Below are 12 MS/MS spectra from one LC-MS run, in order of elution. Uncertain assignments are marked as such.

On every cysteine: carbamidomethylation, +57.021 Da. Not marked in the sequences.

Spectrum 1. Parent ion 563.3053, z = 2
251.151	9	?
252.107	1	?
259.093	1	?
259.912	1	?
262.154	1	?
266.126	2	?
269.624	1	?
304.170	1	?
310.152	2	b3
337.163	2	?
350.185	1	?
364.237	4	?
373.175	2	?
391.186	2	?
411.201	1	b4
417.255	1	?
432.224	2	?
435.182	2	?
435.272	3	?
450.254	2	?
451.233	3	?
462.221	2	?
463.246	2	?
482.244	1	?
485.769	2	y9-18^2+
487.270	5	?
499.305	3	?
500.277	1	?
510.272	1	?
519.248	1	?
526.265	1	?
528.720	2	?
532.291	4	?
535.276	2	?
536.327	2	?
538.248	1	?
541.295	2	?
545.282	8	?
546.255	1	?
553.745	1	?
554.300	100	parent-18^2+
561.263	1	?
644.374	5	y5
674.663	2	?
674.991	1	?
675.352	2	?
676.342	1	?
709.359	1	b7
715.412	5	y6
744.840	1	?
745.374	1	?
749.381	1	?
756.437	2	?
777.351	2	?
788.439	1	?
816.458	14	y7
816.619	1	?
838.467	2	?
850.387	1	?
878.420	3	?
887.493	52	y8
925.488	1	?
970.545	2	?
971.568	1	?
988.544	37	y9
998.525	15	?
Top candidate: HTATAVQLER 99%
Taxon: Myxococcus xanthus | Precursor neutral mass: 1124.596 Da

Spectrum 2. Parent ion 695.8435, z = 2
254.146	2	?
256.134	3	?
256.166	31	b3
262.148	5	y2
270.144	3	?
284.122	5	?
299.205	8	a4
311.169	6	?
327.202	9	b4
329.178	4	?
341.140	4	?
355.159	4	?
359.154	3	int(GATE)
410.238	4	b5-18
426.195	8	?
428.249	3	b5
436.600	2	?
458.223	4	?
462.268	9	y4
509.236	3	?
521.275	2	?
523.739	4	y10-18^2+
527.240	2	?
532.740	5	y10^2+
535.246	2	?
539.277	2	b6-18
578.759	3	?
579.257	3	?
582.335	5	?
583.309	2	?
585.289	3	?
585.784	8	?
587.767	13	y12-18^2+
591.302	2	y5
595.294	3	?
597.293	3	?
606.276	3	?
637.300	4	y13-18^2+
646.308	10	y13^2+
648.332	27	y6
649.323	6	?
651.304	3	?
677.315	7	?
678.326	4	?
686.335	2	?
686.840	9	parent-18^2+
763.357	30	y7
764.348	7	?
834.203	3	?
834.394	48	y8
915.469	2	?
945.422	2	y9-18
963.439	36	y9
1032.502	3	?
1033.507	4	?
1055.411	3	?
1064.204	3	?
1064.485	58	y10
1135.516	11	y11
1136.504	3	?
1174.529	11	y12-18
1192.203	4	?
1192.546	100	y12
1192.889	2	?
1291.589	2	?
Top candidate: VVGATEADGESLSR 99%
Taxon: Myxococcus xanthus | Precursor neutral mass: 1389.672 Da

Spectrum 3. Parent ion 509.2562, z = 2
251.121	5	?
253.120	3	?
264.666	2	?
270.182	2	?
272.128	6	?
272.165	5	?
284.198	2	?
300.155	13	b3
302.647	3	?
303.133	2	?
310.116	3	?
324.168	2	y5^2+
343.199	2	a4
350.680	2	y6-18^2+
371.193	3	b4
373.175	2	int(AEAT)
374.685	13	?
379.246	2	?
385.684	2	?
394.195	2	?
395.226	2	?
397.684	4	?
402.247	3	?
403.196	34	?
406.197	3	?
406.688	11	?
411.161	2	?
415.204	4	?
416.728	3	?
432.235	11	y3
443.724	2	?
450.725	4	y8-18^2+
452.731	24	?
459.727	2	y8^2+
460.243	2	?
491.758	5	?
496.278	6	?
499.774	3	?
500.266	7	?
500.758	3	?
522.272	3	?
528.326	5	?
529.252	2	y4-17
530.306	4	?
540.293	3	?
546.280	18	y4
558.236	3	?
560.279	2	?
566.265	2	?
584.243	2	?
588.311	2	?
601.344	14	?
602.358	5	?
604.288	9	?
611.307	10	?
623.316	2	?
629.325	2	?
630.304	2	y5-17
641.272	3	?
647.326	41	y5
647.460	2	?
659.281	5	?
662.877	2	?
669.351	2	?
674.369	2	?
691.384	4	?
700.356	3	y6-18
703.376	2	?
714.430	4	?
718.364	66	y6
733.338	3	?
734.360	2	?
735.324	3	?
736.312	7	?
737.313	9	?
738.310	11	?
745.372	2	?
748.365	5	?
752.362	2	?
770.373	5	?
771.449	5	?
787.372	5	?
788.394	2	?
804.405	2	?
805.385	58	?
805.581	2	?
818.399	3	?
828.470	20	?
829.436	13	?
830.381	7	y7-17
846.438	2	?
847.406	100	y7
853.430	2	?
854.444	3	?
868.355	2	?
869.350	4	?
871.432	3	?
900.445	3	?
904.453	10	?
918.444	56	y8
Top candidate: VAEATNWAR 90%
Taxon: Myxococcus xanthus | Precursor neutral mass: 1016.498 Da
Looks chimeric with: STGGLAQNLR, charge 2, m/z 508.78; its peaks: b4 303.133, y3 402.247, y4 530.306, y5 601.344, y6 714.430, y7 771.449, y8 828.470

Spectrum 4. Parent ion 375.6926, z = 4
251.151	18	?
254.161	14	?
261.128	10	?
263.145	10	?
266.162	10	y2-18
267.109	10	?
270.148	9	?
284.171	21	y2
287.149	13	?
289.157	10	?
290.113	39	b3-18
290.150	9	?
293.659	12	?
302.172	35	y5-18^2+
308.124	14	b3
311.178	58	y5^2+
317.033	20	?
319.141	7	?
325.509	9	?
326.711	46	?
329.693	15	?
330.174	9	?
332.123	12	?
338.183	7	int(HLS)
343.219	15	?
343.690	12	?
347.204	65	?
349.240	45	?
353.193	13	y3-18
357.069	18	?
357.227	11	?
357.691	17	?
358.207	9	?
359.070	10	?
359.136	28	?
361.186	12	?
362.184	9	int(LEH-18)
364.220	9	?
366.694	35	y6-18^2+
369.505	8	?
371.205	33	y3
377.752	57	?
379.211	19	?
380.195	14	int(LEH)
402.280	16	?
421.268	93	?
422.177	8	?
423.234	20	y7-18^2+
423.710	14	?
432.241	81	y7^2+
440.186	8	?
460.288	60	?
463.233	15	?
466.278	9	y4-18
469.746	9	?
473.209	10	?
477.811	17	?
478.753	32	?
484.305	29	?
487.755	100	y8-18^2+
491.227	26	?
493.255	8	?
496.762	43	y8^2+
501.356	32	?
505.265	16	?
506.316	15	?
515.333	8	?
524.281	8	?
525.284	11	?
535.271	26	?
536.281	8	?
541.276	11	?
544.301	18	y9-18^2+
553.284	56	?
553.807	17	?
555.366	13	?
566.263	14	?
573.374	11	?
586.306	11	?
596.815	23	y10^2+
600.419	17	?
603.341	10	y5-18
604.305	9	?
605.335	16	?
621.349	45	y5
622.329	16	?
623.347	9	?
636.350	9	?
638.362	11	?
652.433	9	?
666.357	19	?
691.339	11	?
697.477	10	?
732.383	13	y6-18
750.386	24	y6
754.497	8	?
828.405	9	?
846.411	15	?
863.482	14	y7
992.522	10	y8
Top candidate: GYSSLELEHLSHK 99%
Taxon: Myxococcus xanthus | Precursor neutral mass: 1498.741 Da

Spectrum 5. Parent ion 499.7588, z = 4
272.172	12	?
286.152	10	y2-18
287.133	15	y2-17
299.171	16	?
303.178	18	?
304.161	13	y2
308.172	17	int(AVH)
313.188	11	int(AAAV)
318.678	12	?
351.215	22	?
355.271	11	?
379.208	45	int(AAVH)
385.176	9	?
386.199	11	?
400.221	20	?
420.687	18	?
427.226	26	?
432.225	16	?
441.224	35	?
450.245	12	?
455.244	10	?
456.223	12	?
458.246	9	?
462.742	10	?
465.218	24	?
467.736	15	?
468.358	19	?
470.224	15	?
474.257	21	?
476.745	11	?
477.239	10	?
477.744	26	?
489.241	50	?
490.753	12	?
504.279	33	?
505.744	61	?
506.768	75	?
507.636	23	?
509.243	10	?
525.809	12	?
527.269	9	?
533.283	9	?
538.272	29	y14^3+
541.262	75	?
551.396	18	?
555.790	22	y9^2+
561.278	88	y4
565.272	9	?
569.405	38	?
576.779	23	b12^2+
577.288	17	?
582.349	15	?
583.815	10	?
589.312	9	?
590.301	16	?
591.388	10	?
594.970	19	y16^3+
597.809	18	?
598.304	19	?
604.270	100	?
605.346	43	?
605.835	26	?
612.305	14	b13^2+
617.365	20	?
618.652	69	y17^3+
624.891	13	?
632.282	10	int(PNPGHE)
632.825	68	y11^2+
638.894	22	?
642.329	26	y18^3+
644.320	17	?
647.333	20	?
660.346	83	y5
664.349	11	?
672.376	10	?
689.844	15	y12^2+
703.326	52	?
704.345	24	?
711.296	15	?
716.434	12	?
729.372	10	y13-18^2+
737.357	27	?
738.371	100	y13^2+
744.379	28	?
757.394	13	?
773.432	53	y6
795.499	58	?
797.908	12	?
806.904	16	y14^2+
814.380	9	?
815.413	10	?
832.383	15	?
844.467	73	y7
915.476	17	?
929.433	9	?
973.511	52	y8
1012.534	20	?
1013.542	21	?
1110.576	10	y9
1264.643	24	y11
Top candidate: AAAAVHPNPGHEALVAWER 99%
Taxon: Myxococcus xanthus | Precursor neutral mass: 1995.006 Da

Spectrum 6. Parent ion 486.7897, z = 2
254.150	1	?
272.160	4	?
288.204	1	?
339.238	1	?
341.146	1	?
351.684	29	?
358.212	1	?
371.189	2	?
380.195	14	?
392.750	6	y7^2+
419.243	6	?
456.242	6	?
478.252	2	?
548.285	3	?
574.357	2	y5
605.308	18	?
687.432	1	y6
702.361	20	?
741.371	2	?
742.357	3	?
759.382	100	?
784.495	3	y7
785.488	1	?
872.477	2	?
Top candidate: STPLTNVIK 90%
Taxon: Myxococcus xanthus | Precursor neutral mass: 971.565 Da
Looks chimeric with: TLGPGEMLR, charge 2, m/z 487.26; its peaks: b3 272.160, y2 288.204, y3 419.243, y4 548.285, y5 605.308, y6 702.361, y7 759.382

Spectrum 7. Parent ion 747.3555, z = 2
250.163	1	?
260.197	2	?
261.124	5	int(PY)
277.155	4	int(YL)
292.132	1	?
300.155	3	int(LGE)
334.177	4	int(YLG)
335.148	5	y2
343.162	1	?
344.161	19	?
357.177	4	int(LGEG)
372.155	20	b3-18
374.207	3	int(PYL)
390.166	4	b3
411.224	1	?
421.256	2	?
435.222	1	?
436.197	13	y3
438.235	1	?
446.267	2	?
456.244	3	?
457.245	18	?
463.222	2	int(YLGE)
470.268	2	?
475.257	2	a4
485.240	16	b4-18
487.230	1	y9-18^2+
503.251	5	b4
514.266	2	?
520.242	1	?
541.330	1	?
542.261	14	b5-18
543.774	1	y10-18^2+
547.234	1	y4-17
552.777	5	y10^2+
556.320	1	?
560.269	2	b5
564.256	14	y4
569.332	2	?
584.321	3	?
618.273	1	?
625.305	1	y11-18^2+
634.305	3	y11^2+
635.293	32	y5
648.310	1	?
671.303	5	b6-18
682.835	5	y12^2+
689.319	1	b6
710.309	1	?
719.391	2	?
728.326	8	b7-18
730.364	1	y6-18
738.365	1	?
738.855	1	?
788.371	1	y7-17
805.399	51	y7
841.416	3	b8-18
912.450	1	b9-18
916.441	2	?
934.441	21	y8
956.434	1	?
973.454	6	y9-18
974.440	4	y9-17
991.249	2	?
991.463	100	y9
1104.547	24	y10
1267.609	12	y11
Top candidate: EPYLGEGLAQTCR 99%
Taxon: Myxococcus xanthus | Precursor neutral mass: 1492.696 Da

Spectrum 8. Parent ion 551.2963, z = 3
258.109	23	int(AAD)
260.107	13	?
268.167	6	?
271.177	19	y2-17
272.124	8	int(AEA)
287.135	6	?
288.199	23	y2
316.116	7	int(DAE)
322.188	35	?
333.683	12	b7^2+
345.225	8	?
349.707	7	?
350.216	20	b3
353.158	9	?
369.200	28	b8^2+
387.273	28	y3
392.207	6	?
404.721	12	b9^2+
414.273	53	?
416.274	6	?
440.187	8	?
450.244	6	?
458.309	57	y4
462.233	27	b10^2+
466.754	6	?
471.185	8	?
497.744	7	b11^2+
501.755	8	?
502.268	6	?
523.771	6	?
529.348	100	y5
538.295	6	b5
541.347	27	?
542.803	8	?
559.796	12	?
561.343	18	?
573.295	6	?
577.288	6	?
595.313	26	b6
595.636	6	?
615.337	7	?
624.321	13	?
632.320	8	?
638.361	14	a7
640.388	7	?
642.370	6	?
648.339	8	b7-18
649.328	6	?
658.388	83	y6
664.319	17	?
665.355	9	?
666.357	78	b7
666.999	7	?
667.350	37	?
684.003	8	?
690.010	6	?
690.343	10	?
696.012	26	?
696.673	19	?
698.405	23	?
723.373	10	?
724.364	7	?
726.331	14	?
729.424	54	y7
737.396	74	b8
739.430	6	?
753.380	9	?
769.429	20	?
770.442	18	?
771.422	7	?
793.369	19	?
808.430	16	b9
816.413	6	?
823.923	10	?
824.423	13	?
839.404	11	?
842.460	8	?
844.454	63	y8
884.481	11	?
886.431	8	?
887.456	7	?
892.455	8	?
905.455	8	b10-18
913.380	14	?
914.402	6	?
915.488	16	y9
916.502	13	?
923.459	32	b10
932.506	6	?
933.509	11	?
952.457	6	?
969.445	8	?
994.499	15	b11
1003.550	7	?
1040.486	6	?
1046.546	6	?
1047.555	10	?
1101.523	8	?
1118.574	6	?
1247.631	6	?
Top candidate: VHLSTGAAADAEAAVLR 99%
Taxon: Myxococcus xanthus | Precursor neutral mass: 1650.867 Da
Looks chimeric with: LSSQHSQALEANYAHFPGLK, charge 4, m/z 550.28; its peaks: y4 414.273, y5 561.343, b8 839.404, y9 1046.546

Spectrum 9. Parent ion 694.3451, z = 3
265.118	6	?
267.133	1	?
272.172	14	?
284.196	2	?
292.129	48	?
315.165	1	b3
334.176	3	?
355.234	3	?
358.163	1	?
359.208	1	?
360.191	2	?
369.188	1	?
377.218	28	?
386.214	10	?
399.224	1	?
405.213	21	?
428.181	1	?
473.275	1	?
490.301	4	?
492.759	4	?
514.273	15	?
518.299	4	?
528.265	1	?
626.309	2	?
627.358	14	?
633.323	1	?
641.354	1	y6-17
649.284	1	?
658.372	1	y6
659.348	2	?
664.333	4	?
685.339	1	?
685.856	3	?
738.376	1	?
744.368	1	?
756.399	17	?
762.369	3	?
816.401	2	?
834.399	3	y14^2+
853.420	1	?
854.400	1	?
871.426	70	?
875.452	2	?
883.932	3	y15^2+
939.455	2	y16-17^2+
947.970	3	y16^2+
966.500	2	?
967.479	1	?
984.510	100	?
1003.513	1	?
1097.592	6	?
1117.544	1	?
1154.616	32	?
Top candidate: SVQVEEDRFGFEPEITAK 60%
Precursor neutral mass: 2080.013 Da
Looks chimeric with: AYGIIDEIQNPR, charge 2, m/z 694.86; its peaks: y2 272.172, b3 292.129, y3 386.214, b4 405.213, y4 514.273, b5 518.299, y5 627.358, b6 633.323, y6 756.399, b7 762.369, y7 871.426, b8 875.452, y8 984.510, b9 1003.513, y9 1097.592, b10 1117.544, y10 1154.616

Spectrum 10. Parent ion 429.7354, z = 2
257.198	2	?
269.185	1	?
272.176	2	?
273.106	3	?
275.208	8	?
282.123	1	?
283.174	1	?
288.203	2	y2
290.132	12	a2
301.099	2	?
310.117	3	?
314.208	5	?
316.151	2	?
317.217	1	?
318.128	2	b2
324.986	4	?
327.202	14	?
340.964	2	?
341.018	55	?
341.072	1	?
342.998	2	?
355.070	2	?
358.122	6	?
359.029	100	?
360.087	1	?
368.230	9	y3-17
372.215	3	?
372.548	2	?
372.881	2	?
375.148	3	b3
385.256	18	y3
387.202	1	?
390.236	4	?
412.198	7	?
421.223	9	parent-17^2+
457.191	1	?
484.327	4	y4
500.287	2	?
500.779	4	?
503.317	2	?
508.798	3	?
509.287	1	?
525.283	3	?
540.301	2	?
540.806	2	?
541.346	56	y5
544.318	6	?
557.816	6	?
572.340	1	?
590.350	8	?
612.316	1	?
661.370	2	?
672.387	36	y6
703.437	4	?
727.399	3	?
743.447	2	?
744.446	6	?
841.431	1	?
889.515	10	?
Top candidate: WMGVPIR 99%
Taxon: Myxococcus xanthus | Precursor neutral mass: 857.456 Da
Looks chimeric with: GIPQWISLDKK, charge 3, m/z 428.92; its peaks: y2 275.208, y3 390.236, y4 503.317, y5 590.350, y6 703.437, y7 889.515

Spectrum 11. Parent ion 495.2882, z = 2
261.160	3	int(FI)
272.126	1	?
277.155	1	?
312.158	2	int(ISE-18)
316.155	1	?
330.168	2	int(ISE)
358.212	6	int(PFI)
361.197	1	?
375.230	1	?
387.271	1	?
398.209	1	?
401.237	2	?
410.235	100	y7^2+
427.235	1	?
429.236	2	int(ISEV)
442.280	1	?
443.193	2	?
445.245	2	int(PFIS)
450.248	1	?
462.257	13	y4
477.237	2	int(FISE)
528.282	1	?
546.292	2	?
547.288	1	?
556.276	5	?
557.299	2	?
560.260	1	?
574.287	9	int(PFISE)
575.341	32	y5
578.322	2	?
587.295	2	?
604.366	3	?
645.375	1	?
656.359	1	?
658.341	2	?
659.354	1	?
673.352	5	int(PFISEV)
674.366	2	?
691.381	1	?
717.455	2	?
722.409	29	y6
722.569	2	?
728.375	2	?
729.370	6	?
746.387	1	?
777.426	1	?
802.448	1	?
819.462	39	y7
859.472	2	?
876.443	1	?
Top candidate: AVPFISEVK 99%
Taxon: Myxococcus xanthus | Precursor neutral mass: 988.562 Da

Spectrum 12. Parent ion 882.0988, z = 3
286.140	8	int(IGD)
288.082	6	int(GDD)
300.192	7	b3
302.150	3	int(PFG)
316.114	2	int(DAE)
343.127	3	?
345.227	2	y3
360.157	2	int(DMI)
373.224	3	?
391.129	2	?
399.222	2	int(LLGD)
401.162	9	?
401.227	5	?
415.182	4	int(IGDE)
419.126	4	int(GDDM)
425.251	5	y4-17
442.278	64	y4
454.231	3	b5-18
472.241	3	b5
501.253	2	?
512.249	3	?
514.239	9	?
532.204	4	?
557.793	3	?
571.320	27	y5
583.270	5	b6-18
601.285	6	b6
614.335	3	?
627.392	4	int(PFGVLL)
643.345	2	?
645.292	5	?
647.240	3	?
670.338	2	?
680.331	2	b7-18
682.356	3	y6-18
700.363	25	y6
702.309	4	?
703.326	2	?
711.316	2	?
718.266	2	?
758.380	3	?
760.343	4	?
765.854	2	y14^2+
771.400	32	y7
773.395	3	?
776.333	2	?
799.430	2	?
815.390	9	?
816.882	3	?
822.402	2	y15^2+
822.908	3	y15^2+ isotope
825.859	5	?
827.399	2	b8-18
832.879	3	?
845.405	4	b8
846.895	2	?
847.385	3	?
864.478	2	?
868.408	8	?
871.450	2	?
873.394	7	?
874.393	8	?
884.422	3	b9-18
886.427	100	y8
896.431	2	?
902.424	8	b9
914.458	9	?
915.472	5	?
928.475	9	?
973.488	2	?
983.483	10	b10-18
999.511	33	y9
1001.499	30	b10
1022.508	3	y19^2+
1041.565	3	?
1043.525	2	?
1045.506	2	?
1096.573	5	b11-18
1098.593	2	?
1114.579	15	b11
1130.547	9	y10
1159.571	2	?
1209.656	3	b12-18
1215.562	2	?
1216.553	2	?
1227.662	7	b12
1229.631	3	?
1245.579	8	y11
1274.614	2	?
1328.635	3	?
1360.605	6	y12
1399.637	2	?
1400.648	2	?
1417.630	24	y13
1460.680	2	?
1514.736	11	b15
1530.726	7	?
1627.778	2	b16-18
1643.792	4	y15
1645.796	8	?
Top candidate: SVIGDEPFGVLLGDDMIDAEEPGIR 99%
Taxon: Myxococcus xanthus | Precursor neutral mass: 2643.275 Da

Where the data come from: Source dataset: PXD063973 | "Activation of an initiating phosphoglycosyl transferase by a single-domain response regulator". Origin (species): Myxococcus xanthus DK 1622. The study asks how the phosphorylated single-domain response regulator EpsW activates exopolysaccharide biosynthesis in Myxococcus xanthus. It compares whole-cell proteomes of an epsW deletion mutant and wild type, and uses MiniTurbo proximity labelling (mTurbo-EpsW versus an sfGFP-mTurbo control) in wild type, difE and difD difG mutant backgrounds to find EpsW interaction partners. Sample conditions: strain: DK1622 background; material: cells. Cleavage enzyme: trypsin. Instrument: Orbitrap Exploris 480; fragmentation: HCD.